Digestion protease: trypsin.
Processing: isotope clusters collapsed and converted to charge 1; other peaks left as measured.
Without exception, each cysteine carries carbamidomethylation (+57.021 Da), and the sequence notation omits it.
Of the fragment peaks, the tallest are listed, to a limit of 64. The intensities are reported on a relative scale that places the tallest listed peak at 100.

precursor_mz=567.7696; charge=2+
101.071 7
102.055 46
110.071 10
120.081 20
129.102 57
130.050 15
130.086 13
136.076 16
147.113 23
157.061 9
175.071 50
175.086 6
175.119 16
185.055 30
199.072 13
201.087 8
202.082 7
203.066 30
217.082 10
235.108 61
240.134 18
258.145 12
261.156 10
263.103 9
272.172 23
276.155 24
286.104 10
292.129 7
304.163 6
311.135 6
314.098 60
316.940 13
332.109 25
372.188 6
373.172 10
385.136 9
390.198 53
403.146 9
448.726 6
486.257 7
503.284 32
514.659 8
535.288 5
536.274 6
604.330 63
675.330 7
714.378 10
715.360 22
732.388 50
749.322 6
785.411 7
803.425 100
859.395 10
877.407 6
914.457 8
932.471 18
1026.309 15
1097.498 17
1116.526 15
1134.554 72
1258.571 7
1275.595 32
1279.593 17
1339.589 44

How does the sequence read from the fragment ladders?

Precursor neutral mass is 1133.525 Da (m/z 567.7696, charge state 2+).

Beginning at water plus a proton (19.018), read the y ions from the C-terminus:
y1 147.113: +128.095 = K
y2 276.155: +129.042 = E
y3 390.198: +114.043 = N
y4 503.284: +113.086 = L/I
y5 604.330: +101.046 = T
y6 732.388: +128.058 = Q
y7 803.425: +71.037 = A
y8 932.471: +129.046 = E
From the last y ion to the whole peptide (MH+): 202.06 = a gap consistent with A + M, or D + S

b series from the N-terminal end, starting value H+ (1.007):
b2 203.066: +202.059 = a gap consistent with A + M, or D + S
b3 332.109: +129.043 = E
b4 403.146: +71.037 = A

So far the sequence reads [202.059]EAQTLNEK, with masses in place of the unread parts. Leu and Ile weigh the same, so both are written L.

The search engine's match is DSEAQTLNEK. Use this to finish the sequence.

Gap 202.059 -> DS (202.059)
Calculated mass 1133.520 Da; observed 1133.525 Da.

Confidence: 0.99
Annotation: 101.07 is imm. Q, 102.06 is imm. E, 129.10 is y1-H2O, 130.09 is y1-NH3, 147.11 is y1, 175.07 is a2, 185.06 is b2-H2O, 199.07 is SE-H2O internal, 201.09 is EA internal, 203.07 is b2, 217.08 is SE internal, 258.15 is y2-H2O, 276.16 is y2, 314.10 is b3-H2O, 332.11 is b3, 372.19 is y3-H2O, 373.17 is y3-NH3, 385.14 is b4-H2O, 390.20 is y3, 403.15 is b4, 486.26 is y4-NH3, 503.28 is y4, 604.33 is y5, 714.38 is y6-H2O, 715.36 is y6-NH3, 732.39 is y6, 785.41 is y7-H2O, 803.43 is y7, 914.46 is y8-H2O, 932.47 is y8